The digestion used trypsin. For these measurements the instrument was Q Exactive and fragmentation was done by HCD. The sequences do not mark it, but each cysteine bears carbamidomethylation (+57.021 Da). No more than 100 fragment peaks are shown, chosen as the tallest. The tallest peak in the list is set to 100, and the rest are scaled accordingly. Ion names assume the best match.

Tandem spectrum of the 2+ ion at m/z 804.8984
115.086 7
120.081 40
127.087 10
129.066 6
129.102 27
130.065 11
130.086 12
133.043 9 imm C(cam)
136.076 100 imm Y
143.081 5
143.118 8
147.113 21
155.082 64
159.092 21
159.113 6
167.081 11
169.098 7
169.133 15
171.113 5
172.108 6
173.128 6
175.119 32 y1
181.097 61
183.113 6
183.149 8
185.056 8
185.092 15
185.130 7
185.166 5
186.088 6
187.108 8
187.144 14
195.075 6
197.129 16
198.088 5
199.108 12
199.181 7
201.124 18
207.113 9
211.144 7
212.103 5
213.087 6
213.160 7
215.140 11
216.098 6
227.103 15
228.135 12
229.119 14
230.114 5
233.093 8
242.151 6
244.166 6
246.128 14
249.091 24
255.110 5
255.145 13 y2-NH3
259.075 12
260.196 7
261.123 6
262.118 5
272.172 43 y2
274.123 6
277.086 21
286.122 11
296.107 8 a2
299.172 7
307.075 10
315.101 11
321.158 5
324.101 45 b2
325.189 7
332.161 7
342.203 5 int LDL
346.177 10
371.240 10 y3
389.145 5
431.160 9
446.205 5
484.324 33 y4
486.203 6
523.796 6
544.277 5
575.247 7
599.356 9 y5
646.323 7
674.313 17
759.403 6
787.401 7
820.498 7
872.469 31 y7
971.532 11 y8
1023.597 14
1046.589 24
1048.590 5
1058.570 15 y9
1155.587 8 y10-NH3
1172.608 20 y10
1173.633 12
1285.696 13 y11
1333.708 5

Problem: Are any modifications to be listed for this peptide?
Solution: No reportable modification.

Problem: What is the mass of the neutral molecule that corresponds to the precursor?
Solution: First m/z − 1.00728, then × 2: 1607.782 Da.

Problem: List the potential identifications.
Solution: YCINSVCLDLVPR
Assignment confidence: almost certain, 99%